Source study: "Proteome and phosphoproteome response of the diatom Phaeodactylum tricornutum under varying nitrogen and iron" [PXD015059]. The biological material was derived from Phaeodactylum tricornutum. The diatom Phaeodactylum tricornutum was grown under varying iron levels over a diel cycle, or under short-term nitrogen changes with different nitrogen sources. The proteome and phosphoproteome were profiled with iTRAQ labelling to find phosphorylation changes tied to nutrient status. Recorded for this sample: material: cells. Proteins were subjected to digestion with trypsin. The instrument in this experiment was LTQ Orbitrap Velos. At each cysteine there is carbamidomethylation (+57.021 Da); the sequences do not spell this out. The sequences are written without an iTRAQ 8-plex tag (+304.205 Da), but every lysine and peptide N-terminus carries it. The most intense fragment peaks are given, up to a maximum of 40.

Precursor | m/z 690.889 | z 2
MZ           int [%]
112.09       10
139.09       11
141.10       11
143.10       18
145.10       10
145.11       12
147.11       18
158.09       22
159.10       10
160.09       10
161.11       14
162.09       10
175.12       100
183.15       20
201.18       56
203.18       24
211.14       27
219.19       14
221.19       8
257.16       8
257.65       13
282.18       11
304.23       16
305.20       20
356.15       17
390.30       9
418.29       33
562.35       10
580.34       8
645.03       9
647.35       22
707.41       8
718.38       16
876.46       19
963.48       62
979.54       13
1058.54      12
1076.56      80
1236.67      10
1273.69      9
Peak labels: 112.09 -> immonium R-NH3; 158.09 -> y1-NH3+; 175.12 -> y1+; 257.16 -> y2-NH3+; 390.30 -> a1+; 418.29 -> b1+; 562.35 -> b3+; 647.35 -> y7+; 718.38 -> y8+; 876.46 -> y10+; 963.48 -> y11+
Peptide call: LSGTAGSGATVR
Estimated confidence: confident, 99%
Modifications: only the fixed ones | Chemical formula: C50[13C]7H101N18[15N]O20 | Explained intensity: 39% | Cleavages seen: 6 of 11 | Taxon: Phaeodactylum tricornutum | Neutral mass: 1379.763 Da | Order not shown by the fragments: G6-V11